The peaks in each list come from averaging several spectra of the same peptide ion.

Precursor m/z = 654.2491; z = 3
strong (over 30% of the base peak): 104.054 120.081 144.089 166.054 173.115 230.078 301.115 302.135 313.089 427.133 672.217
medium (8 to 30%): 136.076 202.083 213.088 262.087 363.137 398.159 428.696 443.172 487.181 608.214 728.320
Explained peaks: 166.054 is y(1)+, 313.089 is y(2)+, 427.133 is y(4)+, 672.217 is y(7)+, 230.078 is b(2)+, 301.115 is b(3)+, 487.181 is b(5)+, 728.320 is b(8)+, 363.137 is y(4)-CH4SO+, 608.214 is y(7)-CH4SO+, 202.083 is a(2)+, 262.087 is int GGM[+15.9949], 104.054 is M immonium
Top candidate: NDAADLGAAGGMGGMGGMGGM[+15.9949]M[+15.9949] [90%]
Mods: oxidation on M21 and oxidation on M22
Molecular formula: C73H121N23O30S5
Intensity explained: 68%
Bonds covered: 8 of 21
Source protein: Chaperonin GroEL (groEL, P0A6F5)
Organism: Escherichia coli

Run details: Taxonomy: Escherichia coli. Fragmentation used: HCD.